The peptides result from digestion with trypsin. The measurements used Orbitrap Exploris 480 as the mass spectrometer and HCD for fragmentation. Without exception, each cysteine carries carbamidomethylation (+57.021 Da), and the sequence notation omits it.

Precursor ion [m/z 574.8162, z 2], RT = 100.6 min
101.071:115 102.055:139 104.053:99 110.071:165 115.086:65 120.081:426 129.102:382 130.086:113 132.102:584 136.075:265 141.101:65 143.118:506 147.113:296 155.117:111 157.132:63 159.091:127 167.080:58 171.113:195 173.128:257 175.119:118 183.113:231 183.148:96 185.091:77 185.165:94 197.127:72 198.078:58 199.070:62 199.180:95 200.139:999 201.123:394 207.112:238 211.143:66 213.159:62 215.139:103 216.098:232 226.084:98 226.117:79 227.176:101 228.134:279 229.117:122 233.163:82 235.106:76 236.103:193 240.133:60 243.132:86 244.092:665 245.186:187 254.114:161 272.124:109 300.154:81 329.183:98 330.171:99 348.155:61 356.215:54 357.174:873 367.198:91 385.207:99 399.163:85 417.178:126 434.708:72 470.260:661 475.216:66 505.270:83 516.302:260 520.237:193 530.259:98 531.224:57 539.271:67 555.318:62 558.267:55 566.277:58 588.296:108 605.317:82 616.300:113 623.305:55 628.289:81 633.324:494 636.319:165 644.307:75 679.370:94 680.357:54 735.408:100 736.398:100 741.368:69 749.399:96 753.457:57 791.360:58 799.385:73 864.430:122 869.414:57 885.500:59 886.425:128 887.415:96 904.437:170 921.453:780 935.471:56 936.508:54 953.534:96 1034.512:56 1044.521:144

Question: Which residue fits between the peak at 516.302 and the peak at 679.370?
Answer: It works out to 163.068, which fits tyrosine (Y) (residue mass 163.063).

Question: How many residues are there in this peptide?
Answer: It contains 10 residues.

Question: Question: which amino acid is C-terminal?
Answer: Leucine or isoleucine, written L/I.

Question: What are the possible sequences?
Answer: NEIIYPSSII (prob. 99%)

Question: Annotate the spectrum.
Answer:
- 357.174: b3
- 244.092: b2
- 470.260: b4
- 132.102: y1
- 633.324: b5
- 136.075: Y immonium
- 516.302: y5
- 216.098: a2
- 245.186: y2
- 904.437: b8
- 254.114: int PSS-H2O
- 102.055: E immonium
- 886.425: b8-H2O
- 616.300: b5-NH3
- 272.124: int PSS
- 227.176: y2-H2O
- 385.207: int PSSI
- 329.183: a3
- 226.084: b2-H2O
- 887.415: b8-NH3
- 679.370: y6
- 348.155: int YPS
- 356.215: int EII

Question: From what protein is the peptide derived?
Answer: Shikimate dehydrogenase (DW712_13010, A0A414L903, Bacteroides intestinalis), residues 337 to 346 (not unique: other genes encoding it, 3).

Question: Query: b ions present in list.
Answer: b2, b3, b4, b5 and b8.

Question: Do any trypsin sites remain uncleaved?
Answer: None.